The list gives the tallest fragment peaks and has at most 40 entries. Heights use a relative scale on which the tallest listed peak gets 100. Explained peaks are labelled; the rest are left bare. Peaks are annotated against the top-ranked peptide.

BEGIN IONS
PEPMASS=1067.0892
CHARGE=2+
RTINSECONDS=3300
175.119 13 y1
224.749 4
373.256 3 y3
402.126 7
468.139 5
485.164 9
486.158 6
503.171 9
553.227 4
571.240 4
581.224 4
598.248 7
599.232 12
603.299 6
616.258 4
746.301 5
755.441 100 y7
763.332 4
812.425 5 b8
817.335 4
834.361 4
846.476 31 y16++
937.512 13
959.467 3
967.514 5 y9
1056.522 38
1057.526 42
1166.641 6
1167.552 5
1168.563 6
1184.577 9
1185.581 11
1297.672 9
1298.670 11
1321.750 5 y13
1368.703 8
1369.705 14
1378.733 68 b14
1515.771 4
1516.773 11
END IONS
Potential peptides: {"AIAADVRDVAALPDPVGEVVR": "very likely"}
Modifications: none
Chemical formula: C93H157N27O30
Mass error: +2.3 ppm
Intensity explained: 45%
Bonds covered: 6 of 20
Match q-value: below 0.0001
Neutral mass: 2132.164 Da

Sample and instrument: The sample material stems from Streptomyces peucetius subsp. caesius. Proteolysis: trypsin. Instrument: Q Exactive HF; fragmentation: HCD.